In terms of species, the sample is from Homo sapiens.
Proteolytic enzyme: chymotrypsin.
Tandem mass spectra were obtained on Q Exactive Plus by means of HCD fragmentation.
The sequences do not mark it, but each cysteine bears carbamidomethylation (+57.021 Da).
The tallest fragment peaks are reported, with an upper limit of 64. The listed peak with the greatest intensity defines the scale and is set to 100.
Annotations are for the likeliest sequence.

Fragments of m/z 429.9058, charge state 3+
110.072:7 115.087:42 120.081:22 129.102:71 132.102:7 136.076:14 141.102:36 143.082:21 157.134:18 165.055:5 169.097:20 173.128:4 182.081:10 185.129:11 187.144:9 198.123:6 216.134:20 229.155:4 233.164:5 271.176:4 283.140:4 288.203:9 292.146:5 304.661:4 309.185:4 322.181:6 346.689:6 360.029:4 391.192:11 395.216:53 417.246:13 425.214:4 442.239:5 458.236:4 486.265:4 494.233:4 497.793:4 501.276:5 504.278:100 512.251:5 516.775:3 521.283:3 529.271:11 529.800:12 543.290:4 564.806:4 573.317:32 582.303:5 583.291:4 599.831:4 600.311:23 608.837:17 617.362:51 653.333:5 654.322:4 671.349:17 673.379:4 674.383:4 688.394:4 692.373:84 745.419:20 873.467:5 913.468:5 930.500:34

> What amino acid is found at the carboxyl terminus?
Leucine or isoleucine, L/I.

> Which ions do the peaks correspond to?
115.087: a2+, 132.102: y1+, 143.082: b2+, 157.134: int. AL-CO, 185.129: int. AL, 198.123: int. SK-H2O, 216.134: int. SK, 271.176: y2-NH3+, 288.203: y2+, 292.146: b7-NH3++, 309.185: y5++, 417.246: y3+, 486.265: y4-H2O+, 504.278: y4+, 521.283: y10-NH3++, 529.800: y10++, 543.290: b6+, 564.806: y11-NH3++, 573.317: y11++, 582.303: b7-H2O+, 599.831: y12-H2O++, 600.311: b7+, 608.837: y12++, 617.362: y5+, 653.333: b8-H2O+, 654.322: b8-NH3+, 671.349: b8+, 688.394: y6+, 745.419: y7+, 913.468: y9-NH3+, 930.500: y9+

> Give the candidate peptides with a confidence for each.
AASKGQGALSERL (highly likely); or KEDARASLERL (less likely)
Another sequence also explains some of the peaks.

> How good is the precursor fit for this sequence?
The m/z calculates to 429.9054, so the error is +1.0 ppm.